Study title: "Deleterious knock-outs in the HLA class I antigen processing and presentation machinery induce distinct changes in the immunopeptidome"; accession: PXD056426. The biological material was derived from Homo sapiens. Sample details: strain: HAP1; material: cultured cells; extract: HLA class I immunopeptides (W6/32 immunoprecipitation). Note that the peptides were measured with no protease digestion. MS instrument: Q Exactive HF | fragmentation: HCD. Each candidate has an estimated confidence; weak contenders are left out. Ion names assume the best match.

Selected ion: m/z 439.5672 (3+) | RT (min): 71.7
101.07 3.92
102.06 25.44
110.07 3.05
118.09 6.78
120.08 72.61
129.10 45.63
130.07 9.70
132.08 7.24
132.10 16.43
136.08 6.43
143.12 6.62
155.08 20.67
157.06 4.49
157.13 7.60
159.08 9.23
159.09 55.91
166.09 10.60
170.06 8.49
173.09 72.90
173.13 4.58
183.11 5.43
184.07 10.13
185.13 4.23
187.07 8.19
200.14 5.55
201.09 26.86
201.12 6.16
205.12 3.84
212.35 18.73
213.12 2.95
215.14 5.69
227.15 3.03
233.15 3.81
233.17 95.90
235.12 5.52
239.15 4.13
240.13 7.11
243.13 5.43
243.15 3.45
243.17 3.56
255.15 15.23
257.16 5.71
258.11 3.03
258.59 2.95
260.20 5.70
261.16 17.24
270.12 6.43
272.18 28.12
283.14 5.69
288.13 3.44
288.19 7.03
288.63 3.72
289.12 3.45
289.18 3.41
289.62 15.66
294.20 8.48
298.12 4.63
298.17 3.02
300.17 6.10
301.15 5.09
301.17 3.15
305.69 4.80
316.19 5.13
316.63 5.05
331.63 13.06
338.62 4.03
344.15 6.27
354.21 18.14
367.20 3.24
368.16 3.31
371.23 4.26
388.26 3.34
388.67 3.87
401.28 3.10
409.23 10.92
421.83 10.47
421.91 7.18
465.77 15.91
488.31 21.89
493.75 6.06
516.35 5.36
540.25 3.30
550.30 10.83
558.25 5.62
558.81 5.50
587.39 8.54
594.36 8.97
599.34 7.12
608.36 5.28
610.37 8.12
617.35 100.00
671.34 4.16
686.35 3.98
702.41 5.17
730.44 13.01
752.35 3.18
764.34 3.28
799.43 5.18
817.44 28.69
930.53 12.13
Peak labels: y1 +L at 132.10, y2 +K at 260.20, y3 +Q at 388.26, y4 +K at 516.35, y5 +A at 587.39, y5++ at 294.20, y6 +D at 702.41, y7 +D at 817.44, y7++ at 409.23, y8 +L at 930.53, y8++ at 465.77, y9++ +W at 558.81, b2 +AE at 201.09, y2-NH3 at 243.17, y3-NH3 at 371.23, y7-H2O at 799.43, y9-NH3++ at 550.30, a2 at 173.09, int(LDD) at 344.15, imm(Q) at 101.07, imm(E) at 102.06, imm(W) at 159.09
Possible sequences:
- AEWLDDAKQKL (prob. 99%)
Molecular formula: C59H93N15O19
Theoretical neutral mass: 1315.6772 Da
Matched intensity: 29%
Backbone bonds with an ion: 9 of 10
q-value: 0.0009
Organism: Homo sapiens
Order taken from the database: A1-E2